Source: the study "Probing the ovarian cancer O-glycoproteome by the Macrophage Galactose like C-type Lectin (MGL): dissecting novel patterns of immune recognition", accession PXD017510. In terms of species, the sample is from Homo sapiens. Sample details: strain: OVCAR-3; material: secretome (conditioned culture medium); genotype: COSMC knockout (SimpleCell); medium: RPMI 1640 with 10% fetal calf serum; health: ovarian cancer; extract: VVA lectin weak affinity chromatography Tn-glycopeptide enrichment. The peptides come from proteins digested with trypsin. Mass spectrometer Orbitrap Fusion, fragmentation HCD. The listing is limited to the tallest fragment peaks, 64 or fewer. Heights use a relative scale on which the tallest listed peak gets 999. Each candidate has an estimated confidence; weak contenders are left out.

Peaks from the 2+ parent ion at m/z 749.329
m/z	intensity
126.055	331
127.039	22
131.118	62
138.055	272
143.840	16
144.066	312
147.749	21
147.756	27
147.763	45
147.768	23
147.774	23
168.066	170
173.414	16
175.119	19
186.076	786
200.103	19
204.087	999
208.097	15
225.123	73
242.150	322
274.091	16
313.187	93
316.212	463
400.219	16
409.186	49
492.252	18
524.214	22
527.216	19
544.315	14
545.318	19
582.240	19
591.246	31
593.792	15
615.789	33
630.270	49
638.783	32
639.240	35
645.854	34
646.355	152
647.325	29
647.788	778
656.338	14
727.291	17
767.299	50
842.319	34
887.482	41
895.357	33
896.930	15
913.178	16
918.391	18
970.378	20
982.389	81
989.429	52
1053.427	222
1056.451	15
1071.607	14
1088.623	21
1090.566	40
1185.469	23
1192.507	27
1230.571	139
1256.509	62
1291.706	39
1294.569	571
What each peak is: 175.119 y1 +R | 409.186 y3 +SM[Oxidation] | 524.214 y4 +D | 639.240 y5 +D | 767.299 y6 +Q | 895.357 y7 +Q | 1185.469 y8 +S[HexNAc] | 1256.509 y9 +A | 242.150 b2 +IQ | 313.187 b3 +A | 1192.507 y9-CH4SO | 225.123 b2-NH3
Best match: IQAS[HexNAc]QQDDSM[Oxidation]R
Conf.: low